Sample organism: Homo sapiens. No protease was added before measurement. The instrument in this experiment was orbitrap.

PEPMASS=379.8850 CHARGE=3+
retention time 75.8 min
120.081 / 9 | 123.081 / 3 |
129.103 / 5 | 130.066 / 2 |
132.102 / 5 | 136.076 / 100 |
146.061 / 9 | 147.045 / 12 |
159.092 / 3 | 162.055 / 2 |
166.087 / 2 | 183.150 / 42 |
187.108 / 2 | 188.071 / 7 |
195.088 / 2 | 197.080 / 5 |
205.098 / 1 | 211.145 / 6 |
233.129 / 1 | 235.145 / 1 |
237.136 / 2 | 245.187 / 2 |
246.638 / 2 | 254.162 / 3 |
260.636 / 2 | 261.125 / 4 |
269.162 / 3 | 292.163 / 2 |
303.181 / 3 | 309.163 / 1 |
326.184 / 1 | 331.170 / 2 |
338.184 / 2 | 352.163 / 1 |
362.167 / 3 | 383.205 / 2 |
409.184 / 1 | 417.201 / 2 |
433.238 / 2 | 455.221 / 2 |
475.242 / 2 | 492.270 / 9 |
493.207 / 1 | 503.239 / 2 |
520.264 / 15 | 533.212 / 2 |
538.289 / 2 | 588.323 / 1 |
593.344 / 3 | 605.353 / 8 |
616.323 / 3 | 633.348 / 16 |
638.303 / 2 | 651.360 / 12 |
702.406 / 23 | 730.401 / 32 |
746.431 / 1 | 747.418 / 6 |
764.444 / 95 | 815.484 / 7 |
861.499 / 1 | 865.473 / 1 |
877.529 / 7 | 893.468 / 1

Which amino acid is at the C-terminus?
Leucine or isoleucine [L/I].

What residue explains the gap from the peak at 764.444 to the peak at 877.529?
Gap of 113.085 observed, consistent with residue mass 113.084 for leucine or isoleucine (L/I).

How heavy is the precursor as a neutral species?
Neutral mass: 1136.633 Da; formula: (m/z − 1.00728) × 3.

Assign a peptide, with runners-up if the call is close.
- YPIPREHLI, probability 0.95

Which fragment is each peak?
{"y1": 132.102, "imm Y": 136.076, "internal PI-CO": 183.150, "internal PI": 211.145, "a2": 233.129, "y2": 245.187, "internal PR": 254.162, "b2": 261.125, "internal PRE": 383.205, "internal PREH": 520.264, "internal PIPRE": 593.344, "internal PREHL": 633.348, "internal PIPREH": 730.401, "y6-H2O": 746.431, "y6-NH3": 747.418, "y6": 764.444, "a7": 865.473, "y7": 877.529, "b7": 893.468}

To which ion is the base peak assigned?
m/z 136.076, ion imm Y, the immonium ion of tyrosine.

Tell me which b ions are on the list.
b2 and b7.

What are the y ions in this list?
y1, y2, y6 and y7.

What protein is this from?
Zinc finger FYVE domain-containing protein 26 (ZFYVE26, Q68DK2), residues 1570 to 1578.